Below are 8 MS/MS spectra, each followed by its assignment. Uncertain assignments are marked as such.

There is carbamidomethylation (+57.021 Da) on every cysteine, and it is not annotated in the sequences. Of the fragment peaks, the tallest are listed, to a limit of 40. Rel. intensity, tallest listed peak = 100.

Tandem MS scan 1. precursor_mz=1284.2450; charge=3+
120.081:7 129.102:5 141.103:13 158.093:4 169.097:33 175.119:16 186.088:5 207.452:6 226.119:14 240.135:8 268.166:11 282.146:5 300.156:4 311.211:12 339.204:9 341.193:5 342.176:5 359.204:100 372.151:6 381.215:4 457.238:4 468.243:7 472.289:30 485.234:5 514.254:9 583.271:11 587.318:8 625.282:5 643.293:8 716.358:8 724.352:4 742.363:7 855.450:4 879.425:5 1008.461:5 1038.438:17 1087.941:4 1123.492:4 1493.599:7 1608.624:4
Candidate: NAEGLPTTVDEVLAPAVPAGLEDGES[Phospho]DDEYEDIPSR (prob. 0.90)
Matched intensity: 87%
Bonds covered: 11 of 35
Protein match: Multiple RNA-binding domain-containing protein 1 (mrd-1, Q7SG09)
Residues the ladder does not order: N1-A2, E3-G4, P6-D27, P34-S35
Ion assignments: y3 359.204; AP internal 169.097; y4 472.289; y19-H3PO4++ 1038.438; y1 175.119; PAG internal 226.119; AP-CO internal 141.103; PAGLED internal 583.271; GLP internal 268.166; PTTVD internal 514.254; APAV internal 339.204; y6 716.358; APA internal 240.135; y5 587.318; PTTVDE internal 643.293; PAGLE internal 468.243; y13-H3PO4 1493.599; b4 372.151; y7 879.425; b2 186.088; b5 485.234; y3-H2O 341.193; y8 1008.461; EGL-H2O internal 282.146; y3-NH3 342.176; y9 1123.492; a2 158.093; a5 457.238; y14-H3PO4 1608.624; EGL internal 300.156

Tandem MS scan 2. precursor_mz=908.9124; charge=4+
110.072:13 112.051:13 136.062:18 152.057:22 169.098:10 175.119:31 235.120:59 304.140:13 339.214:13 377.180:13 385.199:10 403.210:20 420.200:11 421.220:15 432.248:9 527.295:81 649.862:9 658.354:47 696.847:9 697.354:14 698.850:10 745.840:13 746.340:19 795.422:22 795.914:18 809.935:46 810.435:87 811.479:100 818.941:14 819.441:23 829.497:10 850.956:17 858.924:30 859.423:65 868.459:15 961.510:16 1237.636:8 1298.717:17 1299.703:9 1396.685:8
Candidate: HNS[Phospho]VTGNNANGPAASVSPSSGGPPTGPSNANNIPTGPR (prob. 0.25); alternatively HNSVT[Phospho]GNNANGPAASVSPSSGGPPTGPSNANNIPTGPR (prob. 0.15); alternatively HNSVTGNNANGPAASVS[Phospho]PSSGGPPTGPSNANNIPTGPR (prob. 0.10)
Ion assignments, assuming the first: y5 527.295; y1 175.119; y8 868.459; immonium H 110.072; b4-H3PO4 420.200; y12 1237.636

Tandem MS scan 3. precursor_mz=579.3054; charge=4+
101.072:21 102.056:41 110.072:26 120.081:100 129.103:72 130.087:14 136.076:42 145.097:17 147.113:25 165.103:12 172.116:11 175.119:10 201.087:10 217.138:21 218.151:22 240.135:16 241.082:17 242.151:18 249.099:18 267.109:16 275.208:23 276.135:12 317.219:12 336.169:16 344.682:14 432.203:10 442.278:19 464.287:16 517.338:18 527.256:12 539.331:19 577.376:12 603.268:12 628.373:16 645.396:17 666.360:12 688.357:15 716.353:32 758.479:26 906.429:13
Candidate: EHSKLEAEFQEEVLQLEKK (prob. 0.90)
Matched intensity: 58%
Bonds covered: 6 of 18
Protein match: Nucleosome assembly protein (naf-1, F5HGC3)
Residues the ladder does not order: E1-H2, S3-V13, L16-E17
Ion assignments: immonium F 120.081; y1-H2O 129.103; a1 102.056; immonium H 110.072; y6 758.479; y1 147.113; y2 275.208; immonium Q 101.072; LQ internal 242.151; b2-H2O 249.099; y4 517.338; y5 645.396; b2 267.109; y5-NH3 628.373; y1-NH3 130.087; b8-H2O 906.429; FQ internal 276.135; b9-H2O++ 527.256; EA internal 201.087

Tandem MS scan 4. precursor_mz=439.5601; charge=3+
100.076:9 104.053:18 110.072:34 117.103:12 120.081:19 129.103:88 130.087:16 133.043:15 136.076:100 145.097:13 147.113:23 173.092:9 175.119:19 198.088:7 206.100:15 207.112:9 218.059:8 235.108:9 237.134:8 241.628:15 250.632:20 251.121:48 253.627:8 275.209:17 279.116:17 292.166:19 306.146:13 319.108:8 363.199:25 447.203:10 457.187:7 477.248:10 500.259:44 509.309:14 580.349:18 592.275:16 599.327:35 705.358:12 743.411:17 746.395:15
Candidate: VCGTGVYAAYKK (prob. 0.90)
Matched intensity: 41%
Bonds covered: 5 of 11
Protein match: CENP-V/GFA domain-containing protein (NCU04342, Q7RX34)
Residues the ladder does not order: V1-V6, A9-Y10
Ion assignments: immonium Y 136.076; y1-H2O 129.103; y1 147.113; y5 580.349; y2 275.209; y6 743.411; y1-NH3 130.087; immonium C(cam) 133.043; y4 509.309; YAA internal 306.146; CGT internal 319.108; b5-H2O 457.187

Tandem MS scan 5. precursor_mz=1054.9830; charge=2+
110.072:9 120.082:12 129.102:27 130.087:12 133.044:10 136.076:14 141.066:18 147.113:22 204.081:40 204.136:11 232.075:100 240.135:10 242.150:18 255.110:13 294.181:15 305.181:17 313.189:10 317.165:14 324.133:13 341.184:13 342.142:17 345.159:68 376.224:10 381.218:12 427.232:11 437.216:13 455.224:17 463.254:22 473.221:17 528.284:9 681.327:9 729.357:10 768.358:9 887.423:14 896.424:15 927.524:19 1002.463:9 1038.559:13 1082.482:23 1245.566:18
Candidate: CAIQYVEDKDSASNFSFK (prob. 0.99)
Matched intensity: 61%
Bonds covered: 11 of 17
Protein match: Poly(A)+ RNA export protein (NCU04288, Q7S7P1)
Residues the ladder does not order: C1-A2, Y5-E7, D8-K9, S11-A12, S13-N14
Ion assignments: b2 232.075; b3 345.159; a2 204.081; y1-H2O 129.102; y1 147.113; IQ internal 242.150; y11 1245.566; b4 473.221; y2 294.181; y8 887.423; a3 317.165; immonium Y 136.076; immonium F 120.082; y1-NH3 130.087; y3 381.218; y6 729.357; a1 133.044; AIQ internal 313.189; y4 528.284; y9 1002.463

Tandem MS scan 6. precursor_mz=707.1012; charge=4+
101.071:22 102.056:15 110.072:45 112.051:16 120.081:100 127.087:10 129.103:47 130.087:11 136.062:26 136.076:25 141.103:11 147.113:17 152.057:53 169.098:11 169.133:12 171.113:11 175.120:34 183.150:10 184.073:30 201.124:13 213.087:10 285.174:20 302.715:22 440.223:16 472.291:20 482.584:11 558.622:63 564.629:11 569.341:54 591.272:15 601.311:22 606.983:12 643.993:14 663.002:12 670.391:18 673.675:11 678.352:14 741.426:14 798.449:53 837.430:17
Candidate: RPADRGPPS[Phospho]RSGTQIDQQGATPPLSR (prob. 0.35); alternatively RPADRGPPSRS[Phospho]GTQIDQQGATPPLSR (prob. 0.35); alternatively RPADRGPPSRSGT[Phospho]QIDQQGATPPLSR (prob. 0.20)
Protein match: Exocyst complex component Sec3 (NCU09869, V5IM27)
Ion assignments, assuming the first: y5 569.341; y8 798.449; y1 175.120; immonium Q 101.071; y4 472.291; y5++ 285.174; y6 670.391; b16-H3PO4++ 837.430; b4 440.223; b16+++ 591.272; y7 741.426

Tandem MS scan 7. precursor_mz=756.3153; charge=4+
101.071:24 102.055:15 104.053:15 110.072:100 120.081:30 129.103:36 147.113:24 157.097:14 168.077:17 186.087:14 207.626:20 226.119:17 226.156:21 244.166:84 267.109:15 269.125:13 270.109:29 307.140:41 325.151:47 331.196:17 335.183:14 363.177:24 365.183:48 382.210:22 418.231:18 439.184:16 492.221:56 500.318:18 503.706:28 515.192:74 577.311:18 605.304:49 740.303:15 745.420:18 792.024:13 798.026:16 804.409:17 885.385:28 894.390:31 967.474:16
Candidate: QGTMDPGAHELPGS[Phospho]DTEDHYSDAISSPK (prob. 0.50); alternatively QGTMDPGAHELPGSDT[Phospho]EDHYSDAISSPK (prob. 0.25); alternatively QGT[Phospho]MDPGAHELPGSDTEDHYSDAISSPK (prob. 0.15)
Protein match: Uncharacterized protein (NCU02809, Q7SEK5)
Ion assignments, assuming the first: immonium H 110.072; y2 244.166; b5-H2O 515.192; PGAHE internal 492.221; PGAHEL internal 605.304; y1-H2O 129.103; y17-H3PO4++ 894.390; b3-NH3 270.109; b10-H2O++ 503.706; a1 101.071; y1 147.113; PGAH internal 363.177; y2-H2O 226.156; y4 418.231; b2-H2O 168.077; y8 804.409; y3 331.196; PGA internal 226.119; b9-H2O++ 439.184; y9 967.474; immonium E 102.055; HE internal 267.109; b8-H2O 740.303; immonium M 104.053; b2 186.087; y3-H2O++ 157.097; b3-H2O 269.125

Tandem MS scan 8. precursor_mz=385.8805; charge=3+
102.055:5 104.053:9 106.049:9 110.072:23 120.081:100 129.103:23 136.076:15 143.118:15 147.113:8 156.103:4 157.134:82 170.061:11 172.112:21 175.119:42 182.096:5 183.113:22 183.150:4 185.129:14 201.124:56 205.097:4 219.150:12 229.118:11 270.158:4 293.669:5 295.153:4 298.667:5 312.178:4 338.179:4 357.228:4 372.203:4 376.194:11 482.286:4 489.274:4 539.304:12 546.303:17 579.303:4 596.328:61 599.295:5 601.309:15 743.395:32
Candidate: AIEVFGGGIHR (prob. 0.99)
Matched intensity: 69%
Bonds covered: 7 of 10
Protein match: Protein SDS23 (NCU02358, Q7S4W8)
Residues the ladder does not order: A1-I2, E3-V4, G8-I9
Ion assignments: immonium F 120.081; a2 157.134; y6 596.328; EV-CO internal 201.124; y1 175.119; y7 743.395; immonium H 110.072; b2 185.129; y5 539.304; EV internal 229.118; y6++ 298.667; immonium E 102.055; FG internal 205.097; y4 482.286; y5++ 270.158; y2 312.178; IEVF internal 489.274; y7++ 372.203; y6-NH3 579.303; y2-NH3 295.153

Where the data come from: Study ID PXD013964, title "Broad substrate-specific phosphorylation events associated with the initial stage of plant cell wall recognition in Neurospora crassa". The sample was prepared from Neurospora crassa. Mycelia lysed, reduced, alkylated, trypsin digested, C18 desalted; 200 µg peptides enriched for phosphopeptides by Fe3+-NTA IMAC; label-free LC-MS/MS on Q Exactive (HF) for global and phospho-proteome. Enzyme: trypsin.